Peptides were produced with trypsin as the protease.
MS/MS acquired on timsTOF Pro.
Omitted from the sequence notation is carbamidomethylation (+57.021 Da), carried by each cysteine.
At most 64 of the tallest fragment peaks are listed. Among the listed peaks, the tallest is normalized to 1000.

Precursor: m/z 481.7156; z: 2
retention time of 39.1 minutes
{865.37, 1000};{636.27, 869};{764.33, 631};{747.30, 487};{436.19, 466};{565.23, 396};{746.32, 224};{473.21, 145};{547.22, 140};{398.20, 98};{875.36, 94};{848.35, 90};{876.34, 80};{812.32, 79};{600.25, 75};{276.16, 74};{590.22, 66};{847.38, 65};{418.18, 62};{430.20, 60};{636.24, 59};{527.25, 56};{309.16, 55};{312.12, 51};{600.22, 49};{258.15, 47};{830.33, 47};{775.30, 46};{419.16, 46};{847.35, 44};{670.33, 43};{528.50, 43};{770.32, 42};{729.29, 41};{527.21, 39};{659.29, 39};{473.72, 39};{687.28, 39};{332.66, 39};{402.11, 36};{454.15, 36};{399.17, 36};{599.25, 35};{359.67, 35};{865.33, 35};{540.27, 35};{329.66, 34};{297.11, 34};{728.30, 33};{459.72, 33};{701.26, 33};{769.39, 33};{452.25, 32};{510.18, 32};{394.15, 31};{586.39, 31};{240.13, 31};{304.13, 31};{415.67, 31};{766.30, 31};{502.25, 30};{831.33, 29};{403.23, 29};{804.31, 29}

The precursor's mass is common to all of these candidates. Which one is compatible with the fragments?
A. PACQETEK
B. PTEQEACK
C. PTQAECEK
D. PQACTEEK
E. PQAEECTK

Answer: C
The matched b and y ions number 3 for A, 2 for B, 9 for C, 3 for D and 1 for E.

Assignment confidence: 0.99
Labelled peaks:
258.15 y_2-H2O
276.16 y_2
309.16 b_3-H2O
398.20 b_4
418.18 y_3-H2O
419.16 y_3-NH3
430.20 int. TQAE
436.19 y_3
473.21 prec-NH3^2
527.25 b_5
547.22 y_4-H2O
565.23 y_4
636.27 y_5
687.28 b_6
746.32 y_6-H2O
747.30 y_6-NH3
764.33 y_6
848.35 y_7-NH3
865.37 y_7